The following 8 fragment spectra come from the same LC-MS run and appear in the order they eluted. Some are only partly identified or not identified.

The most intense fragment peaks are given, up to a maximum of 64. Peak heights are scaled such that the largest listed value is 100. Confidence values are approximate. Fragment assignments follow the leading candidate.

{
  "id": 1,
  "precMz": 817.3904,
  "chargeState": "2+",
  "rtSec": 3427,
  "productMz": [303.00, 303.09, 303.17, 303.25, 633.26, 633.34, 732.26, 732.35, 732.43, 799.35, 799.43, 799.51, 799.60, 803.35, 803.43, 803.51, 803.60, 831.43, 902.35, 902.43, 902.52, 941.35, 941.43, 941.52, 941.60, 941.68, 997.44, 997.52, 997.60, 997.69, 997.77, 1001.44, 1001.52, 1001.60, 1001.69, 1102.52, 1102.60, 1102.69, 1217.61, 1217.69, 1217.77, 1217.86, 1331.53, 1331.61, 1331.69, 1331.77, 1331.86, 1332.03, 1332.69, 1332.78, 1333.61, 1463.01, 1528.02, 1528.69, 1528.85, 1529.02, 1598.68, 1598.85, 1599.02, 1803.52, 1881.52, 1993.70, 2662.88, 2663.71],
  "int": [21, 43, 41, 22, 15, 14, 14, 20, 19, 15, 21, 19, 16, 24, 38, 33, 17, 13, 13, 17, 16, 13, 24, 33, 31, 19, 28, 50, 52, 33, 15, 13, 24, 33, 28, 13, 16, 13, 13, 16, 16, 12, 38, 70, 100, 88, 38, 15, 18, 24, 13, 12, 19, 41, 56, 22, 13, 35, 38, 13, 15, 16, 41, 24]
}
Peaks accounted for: {"303.09": "y2 +QR", "633.26": "y5 +TND", "732.35": "y6 +V", "803.43": "y7 +A", "997.60": "y8 +H(+57.02)", "831.43": "b7", "902.43": "b8 +A", "1001.60": "b9 +V", "1102.60": "b10 +T", "1331.69": "b12 +ND"}
Call: GFMTTVH(+57.02)AVTNDQR (confidence 0.40)

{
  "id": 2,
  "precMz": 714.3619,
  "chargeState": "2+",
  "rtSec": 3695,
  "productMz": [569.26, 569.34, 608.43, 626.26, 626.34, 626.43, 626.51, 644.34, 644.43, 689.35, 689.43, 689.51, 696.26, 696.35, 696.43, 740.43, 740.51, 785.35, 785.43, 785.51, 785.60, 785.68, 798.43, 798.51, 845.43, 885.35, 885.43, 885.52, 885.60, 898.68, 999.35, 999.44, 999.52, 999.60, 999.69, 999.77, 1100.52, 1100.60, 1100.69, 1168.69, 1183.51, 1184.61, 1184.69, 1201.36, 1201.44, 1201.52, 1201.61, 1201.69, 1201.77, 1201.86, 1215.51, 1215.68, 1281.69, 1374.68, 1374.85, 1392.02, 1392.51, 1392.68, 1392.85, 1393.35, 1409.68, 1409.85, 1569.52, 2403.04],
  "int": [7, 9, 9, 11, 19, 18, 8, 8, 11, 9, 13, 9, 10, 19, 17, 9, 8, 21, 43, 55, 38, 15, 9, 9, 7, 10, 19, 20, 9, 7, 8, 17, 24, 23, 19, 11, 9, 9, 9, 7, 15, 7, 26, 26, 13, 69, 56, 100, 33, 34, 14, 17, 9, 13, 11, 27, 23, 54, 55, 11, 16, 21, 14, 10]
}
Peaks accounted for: {"569.34": "y4", "798.43": "y6 +ND", "885.52": "y7 +S", "999.52": "y8 +N", "1100.52": "y9 +T", "1201.69": "y10 +T", "1281.69": "b11", "1184.69": "y10-NH3"}
Call: IITTNSNDQFFK (confidence 0.90)

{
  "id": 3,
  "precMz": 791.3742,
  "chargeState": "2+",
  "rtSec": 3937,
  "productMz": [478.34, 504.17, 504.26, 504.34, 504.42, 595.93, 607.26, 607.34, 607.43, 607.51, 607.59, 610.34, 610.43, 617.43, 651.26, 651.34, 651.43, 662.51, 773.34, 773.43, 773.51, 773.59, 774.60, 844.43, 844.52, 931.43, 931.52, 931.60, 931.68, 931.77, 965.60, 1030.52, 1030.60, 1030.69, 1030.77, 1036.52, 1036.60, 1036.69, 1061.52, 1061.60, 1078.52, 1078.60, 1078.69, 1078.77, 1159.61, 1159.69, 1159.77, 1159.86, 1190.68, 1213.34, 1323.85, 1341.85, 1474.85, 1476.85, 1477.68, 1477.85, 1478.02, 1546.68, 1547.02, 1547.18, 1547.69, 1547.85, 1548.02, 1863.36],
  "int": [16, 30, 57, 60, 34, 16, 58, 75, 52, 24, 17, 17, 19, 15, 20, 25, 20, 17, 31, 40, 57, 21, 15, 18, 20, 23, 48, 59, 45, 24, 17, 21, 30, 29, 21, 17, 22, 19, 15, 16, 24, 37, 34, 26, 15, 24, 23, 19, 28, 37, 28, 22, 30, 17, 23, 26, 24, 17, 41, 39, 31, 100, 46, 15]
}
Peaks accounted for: {"504.34": "y4", "617.43": "y5 +I", "844.52": "y7 +NL", "931.60": "y8 +S", "1030.60": "y9 +V", "1159.69": "y10 +E", "651.34": "b6", "965.60": "b9 +SNL", "1078.60": "b10 +I", "1061.60": "b10-NH3"}
Call: DSGYEVSNLINENK (confidence 0.90)

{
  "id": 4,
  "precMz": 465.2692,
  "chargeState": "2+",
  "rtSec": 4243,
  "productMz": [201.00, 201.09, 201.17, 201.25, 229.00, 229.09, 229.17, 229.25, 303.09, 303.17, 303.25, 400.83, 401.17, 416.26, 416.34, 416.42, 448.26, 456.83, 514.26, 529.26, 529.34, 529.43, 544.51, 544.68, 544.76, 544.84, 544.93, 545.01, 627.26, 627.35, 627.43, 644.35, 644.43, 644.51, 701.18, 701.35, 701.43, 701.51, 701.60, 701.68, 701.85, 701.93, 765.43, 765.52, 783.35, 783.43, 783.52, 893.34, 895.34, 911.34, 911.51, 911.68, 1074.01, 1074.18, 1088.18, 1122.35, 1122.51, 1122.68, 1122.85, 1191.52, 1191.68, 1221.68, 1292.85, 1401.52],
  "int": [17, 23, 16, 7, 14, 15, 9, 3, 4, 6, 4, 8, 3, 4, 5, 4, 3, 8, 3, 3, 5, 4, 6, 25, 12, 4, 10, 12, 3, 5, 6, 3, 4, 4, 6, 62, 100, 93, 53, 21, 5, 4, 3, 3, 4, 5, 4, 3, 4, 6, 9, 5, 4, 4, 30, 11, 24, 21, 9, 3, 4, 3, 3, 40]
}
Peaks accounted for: {"303.17": "y3 +GVK", "416.34": "y4 +I", "529.34": "y5 +I", "644.43": "y6 +D", "701.43": "y7 +G", "229.09": "b2 +DL", "401.17": "b4 +GD", "514.26": "b5 +I", "627.26": "b6 +I", "783.43": "b8 +GV", "765.43": "b8-H2O", "201.09": "a2"}
Call: DLGDIIGVK (confidence 0.99)

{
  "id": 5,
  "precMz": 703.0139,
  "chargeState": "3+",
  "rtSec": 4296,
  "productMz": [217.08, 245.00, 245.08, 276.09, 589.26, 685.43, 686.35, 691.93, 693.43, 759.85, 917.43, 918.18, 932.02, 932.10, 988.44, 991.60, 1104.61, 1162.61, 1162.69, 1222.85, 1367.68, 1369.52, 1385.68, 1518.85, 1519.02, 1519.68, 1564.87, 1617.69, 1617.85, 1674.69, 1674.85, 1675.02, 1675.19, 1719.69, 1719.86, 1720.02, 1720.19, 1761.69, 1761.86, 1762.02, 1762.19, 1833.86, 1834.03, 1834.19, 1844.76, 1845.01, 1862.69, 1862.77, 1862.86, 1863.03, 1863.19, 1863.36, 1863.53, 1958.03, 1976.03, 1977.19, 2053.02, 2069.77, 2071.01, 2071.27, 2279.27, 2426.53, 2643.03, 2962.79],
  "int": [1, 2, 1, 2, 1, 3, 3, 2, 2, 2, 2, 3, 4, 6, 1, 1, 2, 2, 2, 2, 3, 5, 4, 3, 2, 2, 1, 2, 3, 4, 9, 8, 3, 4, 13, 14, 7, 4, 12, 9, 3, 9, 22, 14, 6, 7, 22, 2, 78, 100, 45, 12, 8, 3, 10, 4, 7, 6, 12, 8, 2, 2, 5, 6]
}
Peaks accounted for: {"1518.85": "y12", "1617.85": "y13 +V", "1674.85": "y14 +G", "1761.86": "y15 +S", "1863.03": "y16 +T", "932.10": "y16++", "1976.03": "y17 +I", "1845.01": "y16-H2O", "1958.03": "y17-H2O", "685.43": "b7-H2O", "1977.19": "y17 isotope"}
Call: MITSGVNNLYNHYPQIDK (confidence 0.80)

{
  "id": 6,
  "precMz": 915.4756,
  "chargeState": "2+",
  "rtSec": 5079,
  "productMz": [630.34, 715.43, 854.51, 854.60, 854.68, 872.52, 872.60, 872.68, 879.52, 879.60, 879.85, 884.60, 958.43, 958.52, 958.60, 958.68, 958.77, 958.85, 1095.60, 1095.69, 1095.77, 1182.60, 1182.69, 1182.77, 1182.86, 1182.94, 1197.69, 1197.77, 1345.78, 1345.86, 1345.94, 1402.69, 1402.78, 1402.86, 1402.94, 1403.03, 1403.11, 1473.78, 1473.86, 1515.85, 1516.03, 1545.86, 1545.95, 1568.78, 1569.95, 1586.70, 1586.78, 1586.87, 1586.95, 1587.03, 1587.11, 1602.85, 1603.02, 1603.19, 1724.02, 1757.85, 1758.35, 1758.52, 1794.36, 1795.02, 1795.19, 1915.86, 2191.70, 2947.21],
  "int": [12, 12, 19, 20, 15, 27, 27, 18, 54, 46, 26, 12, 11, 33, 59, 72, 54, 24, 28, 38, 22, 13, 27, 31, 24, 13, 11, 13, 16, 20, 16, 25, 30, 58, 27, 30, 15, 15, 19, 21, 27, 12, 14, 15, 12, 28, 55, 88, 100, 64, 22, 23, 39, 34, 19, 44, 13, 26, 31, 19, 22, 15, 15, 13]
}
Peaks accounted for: {"958.68": "y8", "1095.69": "y9 +H", "1182.77": "y10 +S", "1345.86": "y11 +Y", "1402.86": "y12 +G", "1516.03": "y13 +L", "1603.02": "y14 +S", "872.60": "b8", "1197.77": "b11 +PVE", "1473.86": "b13 +FE", "1586.95": "b14 +I", "630.34": "b6-H2O", "854.60": "b8-H2O", "1568.78": "b14-H2O"}
Call: NLSLGYSHPVEFEIPK (confidence 0.90)

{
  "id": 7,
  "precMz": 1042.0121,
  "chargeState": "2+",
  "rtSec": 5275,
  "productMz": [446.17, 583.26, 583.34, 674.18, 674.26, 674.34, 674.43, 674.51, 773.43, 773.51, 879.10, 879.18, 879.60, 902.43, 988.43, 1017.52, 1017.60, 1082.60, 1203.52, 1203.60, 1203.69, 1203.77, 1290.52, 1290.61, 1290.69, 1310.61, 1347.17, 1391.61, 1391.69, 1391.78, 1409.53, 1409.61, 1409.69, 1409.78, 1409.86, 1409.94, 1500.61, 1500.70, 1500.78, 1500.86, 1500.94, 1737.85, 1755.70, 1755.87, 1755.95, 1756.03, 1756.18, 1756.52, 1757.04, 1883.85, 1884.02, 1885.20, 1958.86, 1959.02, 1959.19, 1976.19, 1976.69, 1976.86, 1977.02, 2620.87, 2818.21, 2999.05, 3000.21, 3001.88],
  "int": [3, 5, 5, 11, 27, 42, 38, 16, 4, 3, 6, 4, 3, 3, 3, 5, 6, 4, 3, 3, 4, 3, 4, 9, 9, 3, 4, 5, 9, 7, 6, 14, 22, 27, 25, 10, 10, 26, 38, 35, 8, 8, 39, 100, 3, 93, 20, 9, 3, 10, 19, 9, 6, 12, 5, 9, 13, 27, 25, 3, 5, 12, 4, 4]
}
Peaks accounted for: {"446.17": "y4", "674.34": "y6 +PM", "773.43": "y7 +V", "902.43": "y8 +E", "1017.60": "y9 +D", "1203.69": "y10 +W", "1290.61": "y11 +S", "1500.78": "y13 +PL", "1755.87": "y16 +PSA", "583.34": "b6", "1310.61": "b12", "1409.78": "b13 +V", "1737.85": "y16-H2O", "1391.69": "b13-H2O"}
Call: VVEPSAPLSWDEVPMN(+0.98)GVR (confidence 0.95)

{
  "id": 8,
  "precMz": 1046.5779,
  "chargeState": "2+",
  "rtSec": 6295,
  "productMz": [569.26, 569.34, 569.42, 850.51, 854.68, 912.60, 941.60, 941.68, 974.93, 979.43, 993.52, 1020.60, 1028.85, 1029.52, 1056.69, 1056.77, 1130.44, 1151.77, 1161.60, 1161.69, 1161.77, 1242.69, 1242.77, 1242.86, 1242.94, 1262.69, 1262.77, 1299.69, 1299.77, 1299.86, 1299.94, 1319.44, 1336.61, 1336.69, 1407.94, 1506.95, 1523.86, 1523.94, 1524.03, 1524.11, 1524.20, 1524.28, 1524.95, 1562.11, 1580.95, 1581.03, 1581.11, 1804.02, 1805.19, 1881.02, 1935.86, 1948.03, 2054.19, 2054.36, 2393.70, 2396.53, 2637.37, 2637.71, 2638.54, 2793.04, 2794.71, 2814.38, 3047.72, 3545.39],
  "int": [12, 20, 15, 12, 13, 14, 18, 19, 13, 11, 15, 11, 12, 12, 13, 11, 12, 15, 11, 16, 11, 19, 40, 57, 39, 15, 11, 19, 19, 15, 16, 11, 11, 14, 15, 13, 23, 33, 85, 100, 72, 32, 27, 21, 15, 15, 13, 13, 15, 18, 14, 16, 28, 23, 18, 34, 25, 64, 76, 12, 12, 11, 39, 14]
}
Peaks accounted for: {"854.68": "y8", "941.68": "y9 +S", "1056.69": "y10 +D", "1242.86": "y11 +W", "1524.11": "y14 +PAL", "569.34": "b5", "850.51": "b8 +PAL", "1151.77": "b10 +WD", "1562.11": "b14", "1506.95": "y14-NH3"}
Call: (+57.02)-IVNGQPALWDSPLILVDGK (confidence 0.40)

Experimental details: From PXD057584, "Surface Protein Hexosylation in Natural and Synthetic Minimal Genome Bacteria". The study covers Mycoplasmoides genitalium G37 and Mycoplasma mycoides subsp. capri str. GM12. Sample details: strain: JCVI-Syn3A; material: membrane-enriched cell fraction; genotype: synthetic minimal genome; medium: SP4 medium with 3 mg/mL maltose; time: stationary phase; extract: trypsin/Lys-C digest, C18 cleanup. Proteolysis: trypsin. MS instrument: LTQ Orbitrap Velos Pro. The fragment scans are low resolution (about ±0.5 m/z).